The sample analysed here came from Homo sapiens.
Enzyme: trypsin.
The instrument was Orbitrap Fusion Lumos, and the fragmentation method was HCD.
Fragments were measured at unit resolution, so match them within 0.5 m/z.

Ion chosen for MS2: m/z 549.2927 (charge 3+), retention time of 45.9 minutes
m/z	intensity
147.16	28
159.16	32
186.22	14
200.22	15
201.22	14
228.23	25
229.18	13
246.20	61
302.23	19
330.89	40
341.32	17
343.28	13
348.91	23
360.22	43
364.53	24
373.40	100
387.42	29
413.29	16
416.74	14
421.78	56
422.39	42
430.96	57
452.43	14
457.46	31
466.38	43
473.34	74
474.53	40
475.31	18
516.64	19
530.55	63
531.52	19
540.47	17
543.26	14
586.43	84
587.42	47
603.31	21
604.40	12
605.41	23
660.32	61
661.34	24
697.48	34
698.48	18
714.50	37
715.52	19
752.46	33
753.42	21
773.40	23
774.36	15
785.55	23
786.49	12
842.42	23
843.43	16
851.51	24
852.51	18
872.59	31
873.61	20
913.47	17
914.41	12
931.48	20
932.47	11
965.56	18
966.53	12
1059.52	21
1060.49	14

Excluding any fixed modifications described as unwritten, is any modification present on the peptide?
Yes. Present: carbamidomethylation on C8.

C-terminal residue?
Arginine, written R.

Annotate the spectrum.
387.42 y3, 430.96 y7++, 931.48 y8, 466.38 y8++, 773.40 y13++, 186.22 b3++, 586.43 b5, 1059.52 b9, 530.55 b9++, 697.48 b6-H2O, 343.28 a3, 698.48 b6-H2O isotope, 932.47 y8 isotope

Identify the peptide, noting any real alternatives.
* TLRSQEAC(cam)LEAVLR: very strong

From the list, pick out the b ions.
b3, b5 and b9.

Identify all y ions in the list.
y3, y7, y8 and y13.

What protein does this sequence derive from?
Tubulin epsilon and delta complex protein 1 (TEDC1, Q86SX3), residues 454 to 467.